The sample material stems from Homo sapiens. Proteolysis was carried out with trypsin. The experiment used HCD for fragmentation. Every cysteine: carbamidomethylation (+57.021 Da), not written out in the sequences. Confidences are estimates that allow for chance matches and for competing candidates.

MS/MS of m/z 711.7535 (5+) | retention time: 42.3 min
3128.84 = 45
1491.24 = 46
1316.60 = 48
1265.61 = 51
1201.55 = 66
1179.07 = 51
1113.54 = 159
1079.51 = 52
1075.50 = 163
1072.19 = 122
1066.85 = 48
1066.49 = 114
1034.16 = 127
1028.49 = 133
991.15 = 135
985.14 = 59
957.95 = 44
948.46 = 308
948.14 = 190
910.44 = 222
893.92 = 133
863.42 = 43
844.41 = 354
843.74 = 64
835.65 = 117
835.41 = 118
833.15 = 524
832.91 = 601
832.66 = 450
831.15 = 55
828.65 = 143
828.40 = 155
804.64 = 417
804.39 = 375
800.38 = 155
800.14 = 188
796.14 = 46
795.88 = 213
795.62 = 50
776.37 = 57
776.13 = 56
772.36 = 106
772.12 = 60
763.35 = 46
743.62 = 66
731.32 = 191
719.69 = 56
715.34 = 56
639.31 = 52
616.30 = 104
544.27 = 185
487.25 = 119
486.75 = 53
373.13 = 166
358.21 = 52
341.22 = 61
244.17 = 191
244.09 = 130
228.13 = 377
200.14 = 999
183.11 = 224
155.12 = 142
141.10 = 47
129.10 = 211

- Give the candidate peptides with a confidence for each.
  NLINEELSLKDELEKNENLNDDKLDEENPK (99%)

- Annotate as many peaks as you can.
  129.10 = y1-H2O, 200.14 = a2, 228.13 = b2, 244.09 = int. NE, 244.17 = y2, 341.22 = b3, 358.21 = y3, 373.13 = int. NEE, 486.75 = y8 2+, 487.25 = y4, 544.27 = y9 2+, 616.30 = y5, 715.34 = y12 2+, 719.69 = y18 3+, 731.32 = y6, 763.35 = y13-H2O 2+, 772.36 = y13 2+, 843.74 = y21 3+, 844.41 = y7, 893.92 = y15 2+, 910.44 = y23 3+, 948.14 = y24 3+, 957.95 = y16 2+, 991.15 = y25 3+, 1034.16 = y26 3+, 1072.19 = y27 3+, 1316.60 = y11